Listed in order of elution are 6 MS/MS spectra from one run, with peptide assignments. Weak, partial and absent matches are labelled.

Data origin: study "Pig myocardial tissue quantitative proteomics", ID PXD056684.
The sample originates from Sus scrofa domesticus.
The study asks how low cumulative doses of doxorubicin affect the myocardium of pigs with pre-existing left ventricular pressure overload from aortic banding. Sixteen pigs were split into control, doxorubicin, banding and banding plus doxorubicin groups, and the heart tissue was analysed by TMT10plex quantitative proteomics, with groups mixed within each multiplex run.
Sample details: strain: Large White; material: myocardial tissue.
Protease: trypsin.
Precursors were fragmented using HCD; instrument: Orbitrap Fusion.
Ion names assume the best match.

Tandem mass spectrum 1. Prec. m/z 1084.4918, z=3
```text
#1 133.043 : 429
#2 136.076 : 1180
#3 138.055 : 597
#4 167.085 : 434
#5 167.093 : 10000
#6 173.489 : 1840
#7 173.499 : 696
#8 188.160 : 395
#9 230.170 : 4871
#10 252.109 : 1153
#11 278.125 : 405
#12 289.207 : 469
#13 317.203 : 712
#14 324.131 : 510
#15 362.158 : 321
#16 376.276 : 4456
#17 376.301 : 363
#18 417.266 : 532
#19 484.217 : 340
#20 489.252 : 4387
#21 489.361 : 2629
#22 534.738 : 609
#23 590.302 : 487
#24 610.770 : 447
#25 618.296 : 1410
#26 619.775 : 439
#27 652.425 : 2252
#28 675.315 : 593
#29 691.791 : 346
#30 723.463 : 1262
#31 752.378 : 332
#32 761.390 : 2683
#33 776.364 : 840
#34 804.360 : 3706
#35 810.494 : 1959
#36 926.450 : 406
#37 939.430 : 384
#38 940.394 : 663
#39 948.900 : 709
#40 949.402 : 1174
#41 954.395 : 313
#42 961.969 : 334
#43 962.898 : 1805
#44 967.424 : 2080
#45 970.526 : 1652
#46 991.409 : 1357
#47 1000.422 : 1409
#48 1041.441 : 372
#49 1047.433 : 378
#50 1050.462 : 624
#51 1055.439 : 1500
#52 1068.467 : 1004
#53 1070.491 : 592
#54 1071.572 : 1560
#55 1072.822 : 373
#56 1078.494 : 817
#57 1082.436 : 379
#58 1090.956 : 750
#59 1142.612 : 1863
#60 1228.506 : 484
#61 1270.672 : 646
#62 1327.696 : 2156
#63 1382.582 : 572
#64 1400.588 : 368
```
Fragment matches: 376.276 = y1 +K(+229.16), 489.361 = y2 +L, 652.425 = y3 +Y, 723.463 = y4 +A, 810.494 = y5 +S, 970.526 = y6 +C(+57.02), 1071.572 = y7 +T, 1142.612 = y8 +A, 1270.672 = y9 +Q, 1327.696 = y10 +G, 761.390 = y11^2 +H(+57.02), 926.450 = y14^2 +SNE, 961.969 = y15^2 +A, 317.203 = b1 +(+229.16)-S, 489.252 = b3 +GD, 618.296 = b4 +E, 675.315 = b5 +G, 804.360 = b6 +E, 967.424 = b7 +Y, 1068.467 = b8 +T, 1228.506 = b9 +C(+57.02), 1400.588 = b11 +TA, 962.898 = b15^2, 991.409 = b16^2 +G, 1055.439 = b17^2 +Q, 1090.956 = b18^2 +A, 752.378 = y11-18^2, 1050.462 = b8-18, 1382.582 = b11-18, 1082.436 = b18-17^2, 289.207 = a1, 590.302 = a4, 776.364 = a6, 939.430 = a7, 1078.494 = precursor-18^3, 252.109 = int H(+57.02)G, 324.131 = int EH(+57.02), 133.043 = Imm-C(cam), 136.076 = Imm-Y, 230.170 = intact tag
Plausible peptides: {"(+229.16)-SGDEGEYTC(+57.02)TASNEH(+57.02)GQATC(+57.02)SAYLK(+229.16)": 0.90}
Modifications: a TMT 6/10/11-plex tag on the N-terminus, carbamidomethylation on C9, carbamidomethylation on H15, carbamidomethylation on C20 and a TMT 6/10/11-plex tag on K25
Molecular formula: C128[13C]8H209N35[15N]2O51S2
Precursor mass error: -0.4 ppm
Bonds covered: 21 of 24
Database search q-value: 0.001

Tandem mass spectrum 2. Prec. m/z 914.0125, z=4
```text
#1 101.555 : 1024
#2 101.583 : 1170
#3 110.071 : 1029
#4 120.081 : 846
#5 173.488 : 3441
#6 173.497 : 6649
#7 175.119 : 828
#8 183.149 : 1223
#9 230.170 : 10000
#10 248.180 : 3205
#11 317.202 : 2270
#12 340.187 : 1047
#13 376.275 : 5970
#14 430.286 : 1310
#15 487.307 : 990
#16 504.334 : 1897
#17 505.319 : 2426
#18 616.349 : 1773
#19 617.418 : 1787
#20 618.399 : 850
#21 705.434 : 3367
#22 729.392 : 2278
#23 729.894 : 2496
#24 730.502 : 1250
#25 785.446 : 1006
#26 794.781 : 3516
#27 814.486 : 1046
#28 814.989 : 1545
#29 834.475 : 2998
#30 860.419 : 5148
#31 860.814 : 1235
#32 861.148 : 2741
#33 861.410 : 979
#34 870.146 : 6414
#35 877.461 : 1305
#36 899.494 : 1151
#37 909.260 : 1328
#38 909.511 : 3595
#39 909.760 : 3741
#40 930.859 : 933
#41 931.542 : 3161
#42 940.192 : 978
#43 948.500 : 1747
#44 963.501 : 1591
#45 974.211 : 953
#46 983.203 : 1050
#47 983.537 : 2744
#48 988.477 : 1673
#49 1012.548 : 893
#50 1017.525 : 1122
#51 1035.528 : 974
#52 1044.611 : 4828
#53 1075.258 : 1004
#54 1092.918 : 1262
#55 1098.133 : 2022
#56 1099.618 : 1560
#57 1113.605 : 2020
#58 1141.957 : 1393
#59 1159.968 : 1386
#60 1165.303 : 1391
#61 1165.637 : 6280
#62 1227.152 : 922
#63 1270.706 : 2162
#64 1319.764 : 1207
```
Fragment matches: 376.275 = y1 +K(+229.16), 505.319 = y2 +E, 618.399 = y3 +L, 705.434 = y4 +S, 834.475 = y5 +E, 1044.611 = y7 +PL, 1270.706 = y9 +PE, 814.486 = y10^2 +K(+229.16), 1098.133 = y15^2, 931.542 = y20^3, 317.202 = b1 +(+229.16)-S, 430.286 = b2 +L, 487.307 = b3 +G, 616.349 = b4 +E, 860.419 = b6 +ED, 988.477 = b7 +Q, 729.392 = b11^2, 963.501 = b15^2, 794.781 = b17^3 +VK(+229.16), 870.146 = b19^3 +PE, 940.192 = b21^3 +PL, 983.203 = b22^3 +E, 1092.918 = b25^3 +SLE, 909.260 = precursor-18^4, 909.511 = precursor-17^4, 340.187 = int PLE, 230.170 = intact tag, 729.894 = b11^2 M+1, 814.989 = y10^2 M+1, 909.760 = precursor-17^4 M+1, 983.537 = b22^3 M+1
Plausible peptides: {"(+229.16)-SLGEEDQVTLRPLEEVK(+229.16)PEPLESLEK(+229.16) as its M+1 isotope": 0.99}
Modifications: a TMT 6/10/11-plex tag on the N-terminus, a TMT 6/10/11-plex tag on K17 and a TMT 6/10/11-plex tag on K26
Molecular formula: C153[13C]12H274N35[15N]3O53
Bonds covered: 16 of 25
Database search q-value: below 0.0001

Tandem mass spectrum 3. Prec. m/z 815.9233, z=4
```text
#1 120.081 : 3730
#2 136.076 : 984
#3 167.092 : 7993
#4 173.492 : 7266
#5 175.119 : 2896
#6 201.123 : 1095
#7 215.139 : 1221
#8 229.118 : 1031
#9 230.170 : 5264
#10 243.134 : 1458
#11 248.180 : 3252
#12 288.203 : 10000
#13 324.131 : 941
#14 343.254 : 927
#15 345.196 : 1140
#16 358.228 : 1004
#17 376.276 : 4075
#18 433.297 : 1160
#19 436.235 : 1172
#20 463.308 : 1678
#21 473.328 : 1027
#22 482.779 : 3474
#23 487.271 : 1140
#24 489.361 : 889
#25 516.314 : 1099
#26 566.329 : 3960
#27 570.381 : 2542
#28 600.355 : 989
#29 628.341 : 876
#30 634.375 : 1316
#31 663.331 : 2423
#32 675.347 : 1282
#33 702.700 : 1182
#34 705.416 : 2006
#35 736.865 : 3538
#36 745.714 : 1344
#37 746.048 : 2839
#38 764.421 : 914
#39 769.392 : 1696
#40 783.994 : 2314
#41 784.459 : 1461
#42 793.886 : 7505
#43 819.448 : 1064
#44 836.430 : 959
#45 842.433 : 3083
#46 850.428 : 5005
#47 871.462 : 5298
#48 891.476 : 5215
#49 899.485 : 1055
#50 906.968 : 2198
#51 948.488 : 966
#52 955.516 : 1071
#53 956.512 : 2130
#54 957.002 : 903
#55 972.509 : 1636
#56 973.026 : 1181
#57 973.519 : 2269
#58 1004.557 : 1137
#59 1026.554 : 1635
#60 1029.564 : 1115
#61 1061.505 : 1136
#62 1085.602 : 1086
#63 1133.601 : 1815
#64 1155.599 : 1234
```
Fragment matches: 175.119 = y1 +R, 288.203 = y2 +L, 516.314 = y4 +LD, 842.433 = y8, 955.516 = y9 +I, 1026.554 = y10 +A, 1155.599 = y11 +E, 675.347 = y12^2 +H(+57.02), 345.196 = b1 +(+229.16)-D, 482.779 = b4^2 +K(+229.16)FD, 663.331 = b7^2 +SC(+57.02)N, 736.865 = b8^2 +F, 793.886 = b9^2 +N, 850.428 = b10^2 +L, 906.968 = b11^2 +I, 956.512 = b12^2 +V, 702.700 = b13^3 +H(+57.02), 745.714 = b14^3 +E, 769.392 = b15^3 +A, 120.081 = Imm-F, 230.170 = intact tag, 746.048 = b14^3 M+1
Plausible peptides: {"(+229.16)-DK(+229.16)FDSC(+57.02)NFNLIVH(+57.02)EAIGPGDLDLR": 0.75}

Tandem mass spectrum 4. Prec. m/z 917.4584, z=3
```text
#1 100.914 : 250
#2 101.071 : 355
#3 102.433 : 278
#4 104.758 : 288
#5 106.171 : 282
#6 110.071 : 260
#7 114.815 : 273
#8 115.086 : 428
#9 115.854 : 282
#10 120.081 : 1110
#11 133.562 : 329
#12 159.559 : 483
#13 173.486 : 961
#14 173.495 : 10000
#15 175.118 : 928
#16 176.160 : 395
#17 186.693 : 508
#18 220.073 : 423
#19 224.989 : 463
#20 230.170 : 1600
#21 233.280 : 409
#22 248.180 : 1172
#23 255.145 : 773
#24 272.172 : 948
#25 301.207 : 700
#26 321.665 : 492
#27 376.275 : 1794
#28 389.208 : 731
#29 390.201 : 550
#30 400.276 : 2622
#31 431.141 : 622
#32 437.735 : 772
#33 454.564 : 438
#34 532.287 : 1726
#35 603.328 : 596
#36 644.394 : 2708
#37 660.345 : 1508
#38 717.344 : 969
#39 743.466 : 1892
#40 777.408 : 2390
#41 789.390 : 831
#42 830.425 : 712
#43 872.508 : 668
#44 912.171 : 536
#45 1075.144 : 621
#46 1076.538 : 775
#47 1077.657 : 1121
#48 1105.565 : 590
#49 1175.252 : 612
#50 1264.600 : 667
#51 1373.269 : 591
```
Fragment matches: 175.118 = y1 +R, 272.172 = y2 +P, 532.287 = y4 +PY, 603.328 = y5 +A, 660.345 = y6 +G, 789.390 = y7 +E, 1264.600 = y11, 301.207 = b1 +(+229.16)-A, 400.276 = b2 +V, 644.394 = b4 +PF, 743.466 = b5 +V, 872.508 = b6 +E, 255.145 = y2-17, 431.141 = int EGED, 101.071 = Imm-Q, 120.081 = Imm-F, 230.170 = intact tag
Plausible peptides: {"(+229.16)-AVPFVEGEDAQITC(+57.02)TIEGAPYPR as its M+1 isotope": 0.95, "(+229.16)-AVPFVEGEDAQ(+0.98)ITC(+57.02)TIEGAPYPR": 0.05}
Modifications: a TMT 6/10/11-plex tag on the N-terminus and carbamidomethylation on C14
Molecular formula: C119[13C]4H190N29[15N]O39S
Bonds covered: 12 of 22
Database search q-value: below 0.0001

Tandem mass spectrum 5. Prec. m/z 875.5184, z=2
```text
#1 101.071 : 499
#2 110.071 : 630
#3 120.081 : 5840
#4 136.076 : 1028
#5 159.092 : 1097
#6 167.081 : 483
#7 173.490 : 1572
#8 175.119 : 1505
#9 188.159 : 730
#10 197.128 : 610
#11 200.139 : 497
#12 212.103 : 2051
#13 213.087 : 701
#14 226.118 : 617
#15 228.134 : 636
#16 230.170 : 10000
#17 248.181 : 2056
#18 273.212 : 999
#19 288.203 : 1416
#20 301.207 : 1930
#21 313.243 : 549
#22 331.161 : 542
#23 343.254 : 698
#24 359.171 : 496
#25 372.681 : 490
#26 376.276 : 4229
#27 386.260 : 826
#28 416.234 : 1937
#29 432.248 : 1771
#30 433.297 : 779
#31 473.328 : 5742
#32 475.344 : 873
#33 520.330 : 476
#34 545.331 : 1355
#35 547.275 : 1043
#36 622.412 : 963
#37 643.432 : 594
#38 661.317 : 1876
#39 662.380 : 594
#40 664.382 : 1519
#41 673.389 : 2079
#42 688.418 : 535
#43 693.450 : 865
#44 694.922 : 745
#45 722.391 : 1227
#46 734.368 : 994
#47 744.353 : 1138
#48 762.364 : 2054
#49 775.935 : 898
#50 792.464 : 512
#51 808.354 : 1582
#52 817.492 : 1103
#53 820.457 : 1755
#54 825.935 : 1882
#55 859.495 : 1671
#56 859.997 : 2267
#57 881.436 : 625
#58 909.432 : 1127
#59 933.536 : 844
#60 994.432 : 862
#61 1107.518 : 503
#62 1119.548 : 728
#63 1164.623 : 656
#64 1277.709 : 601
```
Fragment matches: 376.276 = y1 +K(+229.16), 473.328 = y2 +P, 643.432 = y4 +GL, 817.492 = y6 +SS, 301.207 = b1 +(+229.16)-A, 432.248 = b2 +M, 545.331 = b3 +L, 673.389 = b4 +Q, 820.457 = b5 +F, 933.536 = b6 +I, 1164.623 = b9 +SSG, 1277.709 = b10 +L, 273.212 = a1, 792.464 = a5, 101.071 = Imm-Q, 120.081 = Imm-F, 230.170 = intact tag
Plausible peptides: {"(+229.16)-AMLQFISSGLPK(+229.16)": 0.99}
Modifications: a TMT 6/10/11-plex tag on the N-terminus and a TMT 6/10/11-plex tag on K12
Molecular formula: C75[13C]8H138N16[15N]2O20S
Precursor mass error: -2.4 ppm
Bonds covered: 10 of 11
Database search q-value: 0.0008
Peptide ends: one end was not made by the enzyme

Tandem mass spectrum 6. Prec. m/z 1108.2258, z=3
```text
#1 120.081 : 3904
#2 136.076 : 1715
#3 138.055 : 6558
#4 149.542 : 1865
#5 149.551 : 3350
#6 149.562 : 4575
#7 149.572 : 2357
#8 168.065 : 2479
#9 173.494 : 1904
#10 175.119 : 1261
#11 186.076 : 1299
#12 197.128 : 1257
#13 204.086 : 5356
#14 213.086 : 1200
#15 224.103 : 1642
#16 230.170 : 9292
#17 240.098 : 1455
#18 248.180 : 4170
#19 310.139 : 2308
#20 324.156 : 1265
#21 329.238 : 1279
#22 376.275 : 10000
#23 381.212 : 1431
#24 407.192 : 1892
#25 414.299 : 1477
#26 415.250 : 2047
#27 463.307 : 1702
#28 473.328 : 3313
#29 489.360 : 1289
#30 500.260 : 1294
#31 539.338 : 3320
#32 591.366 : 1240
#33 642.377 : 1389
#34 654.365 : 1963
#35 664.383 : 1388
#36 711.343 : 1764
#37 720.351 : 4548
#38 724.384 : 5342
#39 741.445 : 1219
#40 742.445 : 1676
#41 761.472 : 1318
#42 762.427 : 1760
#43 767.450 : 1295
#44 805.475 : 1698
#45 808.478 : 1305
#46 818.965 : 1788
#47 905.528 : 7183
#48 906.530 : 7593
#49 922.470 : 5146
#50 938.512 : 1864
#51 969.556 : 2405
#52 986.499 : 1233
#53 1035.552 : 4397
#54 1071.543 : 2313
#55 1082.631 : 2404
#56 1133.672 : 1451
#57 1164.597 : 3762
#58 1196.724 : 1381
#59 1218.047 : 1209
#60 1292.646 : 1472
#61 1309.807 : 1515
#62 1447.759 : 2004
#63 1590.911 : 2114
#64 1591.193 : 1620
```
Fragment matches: 376.275 = y1 +K(+229.16), 539.338 = y2 +Y, 654.365 = y3 +D, 767.450 = y4 +L, 938.512 = y6 +GN, 1447.759 = y11, 724.384 = y11^2, 664.383 = b3 +(+229.16)-FSK(+72.02), 922.470 = b5 +EE, 1035.552 = b6 +I, 1164.597 = b7 +E, 1292.646 = b8 +Q, 720.351 = b9^2 +M(+15.99), 711.343 = b9-18^2, 310.139 = int PPD, 120.081 = Imm-F, 136.076 = Imm-Y, 230.170 = intact tag
Plausible peptides: {"(+229.16)-FSK(+72.02)EEIEQM(+15.99)FAAFPPDVTGNLDYK(+229.16)": 0.75}